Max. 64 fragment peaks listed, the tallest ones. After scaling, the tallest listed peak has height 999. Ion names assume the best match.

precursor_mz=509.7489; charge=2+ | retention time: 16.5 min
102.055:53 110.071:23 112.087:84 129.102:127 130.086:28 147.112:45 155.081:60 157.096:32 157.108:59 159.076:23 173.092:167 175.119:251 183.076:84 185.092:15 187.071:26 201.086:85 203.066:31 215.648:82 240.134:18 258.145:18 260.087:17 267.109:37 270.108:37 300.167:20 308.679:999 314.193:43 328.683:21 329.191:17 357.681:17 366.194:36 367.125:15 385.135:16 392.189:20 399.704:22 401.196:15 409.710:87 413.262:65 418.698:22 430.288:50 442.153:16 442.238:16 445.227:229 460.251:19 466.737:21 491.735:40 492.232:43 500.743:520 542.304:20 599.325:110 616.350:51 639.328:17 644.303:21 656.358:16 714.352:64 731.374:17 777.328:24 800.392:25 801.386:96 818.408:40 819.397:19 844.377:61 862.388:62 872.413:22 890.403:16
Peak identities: {"175.12": "y1 +R", "430.29": "y3 +VR", "616.35": "y5 +GE", "308.68": "y5++", "731.37": "y6 +D", "366.19": "y6++", "818.41": "y7 +S", "409.71": "y7++", "445.23": "y8++ +A", "201.09": "b2 +EA", "844.38": "b8", "157.11": "y1-H2O", "314.19": "y2-NH3", "413.26": "y3-NH3", "542.30": "y4-NH3", "599.33": "y5-NH3", "300.17": "y5-NH3++", "714.35": "y6-NH3", "357.68": "y6-NH3++", "800.39": "y7-H2O", "801.39": "y7-NH3", "401.20": "y7-NH3++", "872.41": "y8-NH3", "183.08": "b2-H2O", "270.11": "b3-H2O", "385.14": "b4-H2O", "442.15": "b5-H2O", "102.06": "a1", "173.09": "a2", "500.74": "p-H2O++", "159.08": "internal AS", "187.07": "internal GE", "203.07": "internal SD", "260.09": "internal SDG", "442.24": "internal GEVR", "112.09": "immonium R-NH3"}
Peptide: EASDGEVRR (confident, 99%)
PTMs: none
Precursor error: -0.7 ppm
Explained intensity: 80%
Bonds covered: 6 of 8
Protein: DnaJ homolog subfamily C member 9 (DNAJC9, Q8WXX5)
Precursor neutral mass: 1017.483 Da
Order not shown by the fragments: G5-E6, V7-R8

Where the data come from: Organism: Homo sapiens. Conditions of this sample: material: cell line; strain: TYKNUCP. The enzyme used for digestion was trypsin. The fragmentation method was HCD.